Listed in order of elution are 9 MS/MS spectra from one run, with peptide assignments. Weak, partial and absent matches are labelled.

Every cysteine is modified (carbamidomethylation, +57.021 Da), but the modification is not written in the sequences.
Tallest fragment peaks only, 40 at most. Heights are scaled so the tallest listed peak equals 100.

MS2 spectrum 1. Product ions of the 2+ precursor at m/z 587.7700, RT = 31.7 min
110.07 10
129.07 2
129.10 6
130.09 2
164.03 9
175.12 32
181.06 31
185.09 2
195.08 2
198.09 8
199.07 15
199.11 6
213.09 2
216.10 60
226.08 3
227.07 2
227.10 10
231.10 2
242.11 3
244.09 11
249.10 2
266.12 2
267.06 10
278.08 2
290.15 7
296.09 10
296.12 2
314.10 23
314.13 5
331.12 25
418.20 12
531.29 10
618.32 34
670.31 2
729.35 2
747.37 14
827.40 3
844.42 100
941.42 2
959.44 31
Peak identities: y1 +R 175.12 | y2 +D 290.15 | y3 +Q 418.20 | y4 +L 531.29 | y5 +S 618.32 | y6 +E 747.37 | y7 +P 844.42 | y8 +D 959.44 | b2 +SQ 216.10 | b3 +D 331.12 | y6-H2O 729.35 | y8-H2O 941.42 | b2-H2O 198.09 | b2-NH3 199.07 | b3-NH3 314.10 | internal DP-CO 185.09 | internal PE-CO 199.11 | internal DP 213.09 | internal PE 227.10 | internal QD 244.09 | internal PES 314.13 | internal PESLQD 670.31
Proposed sequence: SQDPESLQDR (confidence 99%)

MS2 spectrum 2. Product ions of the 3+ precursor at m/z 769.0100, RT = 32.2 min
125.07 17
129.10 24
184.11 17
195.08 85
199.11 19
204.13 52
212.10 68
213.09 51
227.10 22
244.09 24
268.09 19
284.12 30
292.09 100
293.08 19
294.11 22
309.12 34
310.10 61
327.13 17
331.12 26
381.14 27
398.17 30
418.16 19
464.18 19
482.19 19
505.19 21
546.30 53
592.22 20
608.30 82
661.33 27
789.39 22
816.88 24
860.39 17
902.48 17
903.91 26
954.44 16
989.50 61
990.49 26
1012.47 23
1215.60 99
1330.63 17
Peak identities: y2 +GK 204.13 | y5 +RGE 546.30 | y6 +D 661.33 | y7 +Q 789.39 | y8 +L 902.48 | y9 +S 989.50 | y11 +PE 1215.60 | y11++ 608.30 | y12 +D 1330.63 | y15++ +SSQ 816.88 | y16++ +S 860.39 | y17++ +S 903.91 | y18++ +T 954.44 | b2 +NP 212.10 | b3 +N[Deamidated] 327.13 | b4 +A 398.17 | y1-H2O 129.10 | b2-NH3 195.08 | b3-H2O 309.12 | b3-NH3 310.10 | b4-NH3 381.14 | b5-NH3 482.19 | a2 184.11 | internal PE-CO 199.11 | internal PN[Deamidated] 213.09 | internal PE 227.10 | internal QD 244.09 | internal PN[Deamidated]A 284.12 | internal SQD 331.12 | internal SSQD 418.16
Proposed sequence: NPN[Deamidated]ATSSSSQDPESLQDRGEGK (confidence 70%); or N[Deamidated]PNATSSSSQDPESLQDRGEGK (confidence 25%)

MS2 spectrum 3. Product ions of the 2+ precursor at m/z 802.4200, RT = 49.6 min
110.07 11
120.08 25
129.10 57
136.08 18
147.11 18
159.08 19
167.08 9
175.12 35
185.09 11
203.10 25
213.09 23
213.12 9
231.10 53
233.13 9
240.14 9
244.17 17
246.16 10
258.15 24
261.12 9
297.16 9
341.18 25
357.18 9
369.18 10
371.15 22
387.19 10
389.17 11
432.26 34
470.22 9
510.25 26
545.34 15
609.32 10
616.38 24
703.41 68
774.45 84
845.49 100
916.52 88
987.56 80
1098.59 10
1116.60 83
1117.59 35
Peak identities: y1 +R 175.12 | y2 +A 246.16 | y4 +SV 432.26 | y5 +I 545.34 | y6 +A 616.38 | y7 +S 703.41 | y8 +A 774.45 | y9 +A 845.49 | y10 +A 916.52 | y11 +A 987.56 | y12 +E 1116.60 | b2 +TE 231.10 | b4 +TG 389.17 | y12-H2O 1098.59 | b2-H2O 213.09 | b4-H2O 371.15 | b5-H2O 470.22 | a2 203.10 | internal TG 159.08 | internal TGV-H2O 240.14 | internal TGV 258.15 | internal GVEA 357.18 | internal ETGV 387.19
Proposed sequence: TETGVEAAAASAISVAR (confidence 99%)

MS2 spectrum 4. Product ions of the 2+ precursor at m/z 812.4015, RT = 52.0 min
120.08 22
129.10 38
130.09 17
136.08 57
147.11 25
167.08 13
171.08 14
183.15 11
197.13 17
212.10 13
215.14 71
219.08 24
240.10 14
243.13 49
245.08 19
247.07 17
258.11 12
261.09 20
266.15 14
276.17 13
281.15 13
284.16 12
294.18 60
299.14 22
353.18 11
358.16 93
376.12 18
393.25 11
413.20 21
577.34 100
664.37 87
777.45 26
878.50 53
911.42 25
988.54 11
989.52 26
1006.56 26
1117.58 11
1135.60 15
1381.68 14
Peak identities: y1 +K 147.11 | y9 1135.60 | y1-H2O 129.10 | y1-NH3 130.09 | y9-H2O 1117.58
Proposed sequence: NKMDKETISWPM[Oxidation]K (confidence 30%); or NKM[Oxidation]DKETISWPMK (confidence 25%); or ESRERAQSLSM[Oxidation]GTR (confidence 10%); or other (confidence 35%)

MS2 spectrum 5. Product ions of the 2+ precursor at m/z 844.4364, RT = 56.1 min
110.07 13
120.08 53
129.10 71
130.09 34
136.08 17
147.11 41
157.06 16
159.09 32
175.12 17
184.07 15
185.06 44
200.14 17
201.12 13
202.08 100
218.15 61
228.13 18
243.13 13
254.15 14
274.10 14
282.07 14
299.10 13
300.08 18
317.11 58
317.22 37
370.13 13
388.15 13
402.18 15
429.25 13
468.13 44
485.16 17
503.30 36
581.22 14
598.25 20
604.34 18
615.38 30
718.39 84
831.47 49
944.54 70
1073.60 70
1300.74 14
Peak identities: y1 +K 147.11 | y2 +A 218.15 | y3 +V 317.22 | y4 +W 503.30 | y5 +T 604.34 | y6 +N 718.39 | y7 +I 831.47 | y8 +L 944.54 | y9 +E 1073.60 | y11 +NL 1300.74 | b2 +NS 202.08 | b3 +D 317.11 | b4 +A 388.15 | y1-H2O 129.10 | y1-NH3 130.09 | y2-H2O 200.14 | y2-NH3 201.12 | b2-H2O 184.07 | b2-NH3 185.06 | b3-H2O 299.10 | b3-NH3 300.08 | b4-H2O 370.13 | b5-NH3 485.16 | b6-NH3 598.25 | internal NL 228.13 | internal LE 243.13 | internal SDA 274.10 | internal NTW 402.18 | imm(W) 159.09
Proposed sequence: NSDANLELINTWVAK (confidence 99%)

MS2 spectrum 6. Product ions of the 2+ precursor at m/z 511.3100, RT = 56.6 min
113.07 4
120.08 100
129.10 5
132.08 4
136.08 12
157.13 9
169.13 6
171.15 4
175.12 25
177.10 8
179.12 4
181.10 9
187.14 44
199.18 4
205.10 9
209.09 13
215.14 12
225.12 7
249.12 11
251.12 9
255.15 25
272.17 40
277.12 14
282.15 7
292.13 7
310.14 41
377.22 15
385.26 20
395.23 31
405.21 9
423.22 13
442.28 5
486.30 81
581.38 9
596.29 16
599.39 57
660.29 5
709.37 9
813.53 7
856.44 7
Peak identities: y1 +R 175.12 | y2 +P 272.17 | y3 +L 385.26 | y4 +T 486.30 | y5 +L 599.39 | y7 +TL 813.53 | b2 +[Gln->pyro-Glu]-QP 209.09 | b3 +T 310.14 | b4 +L 423.22 | y2-NH3 255.15 | y5-H2O 581.38 | b3-H2O 292.13 | b4-H2O 405.21 | a2 181.10 | a3 282.15 | a4 395.23 | internal TL-CO 187.14 | internal TL 215.14
Proposed sequence: [Gln->pyro-Glu]-QPTLLTLPR (confidence 90%)

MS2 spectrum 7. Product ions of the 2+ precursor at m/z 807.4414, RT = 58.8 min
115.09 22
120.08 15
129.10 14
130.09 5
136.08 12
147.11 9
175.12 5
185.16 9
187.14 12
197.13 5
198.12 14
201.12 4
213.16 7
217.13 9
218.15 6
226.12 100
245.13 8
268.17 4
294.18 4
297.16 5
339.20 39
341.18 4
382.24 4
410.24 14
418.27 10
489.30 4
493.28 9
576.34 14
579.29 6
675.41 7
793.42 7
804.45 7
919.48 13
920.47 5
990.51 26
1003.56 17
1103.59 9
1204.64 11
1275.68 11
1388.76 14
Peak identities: y1 +K 147.11 | y2 +A 218.15 | y4 +SL 418.27 | y5 +A 489.30 | y6 +S 576.34 | y7 +V 675.41 | y8 +E 804.45 | y9 +D 919.48 | y10 +A 990.51 | y11 +L 1103.59 | y12 +T 1204.64 | y13 +A 1275.68 | y14 +L 1388.76 | b2 +PQ 226.12 | b3 +L 339.20 | b4 +A 410.24 | y1-H2O 129.10 | y1-NH3 130.09 | y2-NH3 201.12 | b5-H2O 493.28 | b8-NH3 793.42 | a2 198.12 | a4 382.24
Proposed sequence: PQLATLADEVSASLAK (confidence 99%)

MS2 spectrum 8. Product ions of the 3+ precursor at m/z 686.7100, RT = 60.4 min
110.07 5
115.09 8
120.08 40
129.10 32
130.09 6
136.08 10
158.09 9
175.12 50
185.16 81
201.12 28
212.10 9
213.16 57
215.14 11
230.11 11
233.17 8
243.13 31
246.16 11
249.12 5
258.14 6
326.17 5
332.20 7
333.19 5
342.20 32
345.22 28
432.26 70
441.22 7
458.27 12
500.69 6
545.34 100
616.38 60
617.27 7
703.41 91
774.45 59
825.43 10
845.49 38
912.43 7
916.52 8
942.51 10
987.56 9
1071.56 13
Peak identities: y1 +R 175.12 | y2 +A 246.16 | y3 +V 345.22 | y4 +S 432.26 | y5 +I 545.34 | y6 +A 616.38 | y7 +S 703.41 | y8 +A 774.45 | y9 +A 845.49 | y10 +A 916.52 | y11 +A 987.56 | b2 +VL 213.16 | b3 +E 342.20 | b9 942.51 | b10 +E 1071.56 | y1-NH3 158.09 | b8-H2O 825.43 | a2 185.16 | internal IS 201.12 | internal AAS-H2O 212.10 | internal LT 215.14 | internal AAS 230.11 | internal LE 243.13 | internal TGV 258.14
Proposed sequence: VLELTETGVEAAAASAISVAR (confidence 99%)

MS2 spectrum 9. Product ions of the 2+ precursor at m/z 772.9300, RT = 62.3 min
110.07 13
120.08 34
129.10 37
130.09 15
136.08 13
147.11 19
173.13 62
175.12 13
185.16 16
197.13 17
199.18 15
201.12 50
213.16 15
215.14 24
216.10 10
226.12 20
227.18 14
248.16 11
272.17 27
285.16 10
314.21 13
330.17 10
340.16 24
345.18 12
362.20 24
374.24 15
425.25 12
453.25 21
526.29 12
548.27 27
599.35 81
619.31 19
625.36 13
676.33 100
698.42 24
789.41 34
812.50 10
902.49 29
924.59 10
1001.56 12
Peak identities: y1 +K 147.11 | y2 +T 248.16 | y3 +N 362.20 | y5 +GE 548.27 | y6 +A 619.31 | y7 +G 676.33 | y8 +L 789.41 | y9 +L 902.49 | y10 +V 1001.56 | b2 +SL 201.12 | b3 +L 314.21 | y1-H2O 129.10 | y1-NH3 130.09 | y3-NH3 345.18 | b5-H2O 526.29 | b6-H2O 625.36 | a2 173.13 | internal VL-CO 185.16 | internal LT-H2O 197.13 | internal LL-CO 199.18 | internal VL 213.16 | internal LT 215.14 | internal NT 216.10 | internal LL 227.18 | internal TQ[Deamidated]V 330.17
Proposed sequence: SLLTQ[Deamidated]VLLGAGENTK (confidence 99%)

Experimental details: Source species: Homo sapiens. These are HCD spectra.